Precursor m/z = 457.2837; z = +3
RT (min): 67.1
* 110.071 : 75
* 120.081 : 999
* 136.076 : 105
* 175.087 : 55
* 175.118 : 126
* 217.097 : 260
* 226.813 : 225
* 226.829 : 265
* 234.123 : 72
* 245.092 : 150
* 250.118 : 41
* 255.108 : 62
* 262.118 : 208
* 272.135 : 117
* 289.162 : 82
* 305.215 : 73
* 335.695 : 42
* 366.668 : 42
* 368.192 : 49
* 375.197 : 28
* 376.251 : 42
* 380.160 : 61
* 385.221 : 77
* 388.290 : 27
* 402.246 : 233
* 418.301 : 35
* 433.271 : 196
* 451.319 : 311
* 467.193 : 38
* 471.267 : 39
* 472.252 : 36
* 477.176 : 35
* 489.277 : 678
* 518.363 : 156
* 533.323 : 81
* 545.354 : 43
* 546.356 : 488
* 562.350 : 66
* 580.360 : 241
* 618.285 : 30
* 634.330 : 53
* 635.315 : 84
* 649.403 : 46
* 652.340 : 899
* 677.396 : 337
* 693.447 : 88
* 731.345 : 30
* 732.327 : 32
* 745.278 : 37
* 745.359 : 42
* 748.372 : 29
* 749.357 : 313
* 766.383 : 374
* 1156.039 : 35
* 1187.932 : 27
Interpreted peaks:
305.215 tag ion
376.251 b(1)+
433.271 b(2)+
451.319 y(1)+
518.363 a(3)+
546.356 b(3)+
562.350 y(2)-H2O+
580.360 y(2)+
649.403 a(4)+
677.396 b(4)+
693.447 y(3)+
Candidates, best first:
1) [TMTpro]-AGLMLEK[TMTpro] - 98%
Mods: a TMTpro tag on the N-terminus and a TMTpro tag on K7 | Calculated mass: 1368.8296 Da | Precursor mass error: -0.2 ppm | Backbone bonds with an ion: 6 of 6 | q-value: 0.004 | Order taken from the database: none

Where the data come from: Enzyme used for proteolysis: trypsin. Tandem mass spectra were obtained on Orbitrap Fusion Lumos.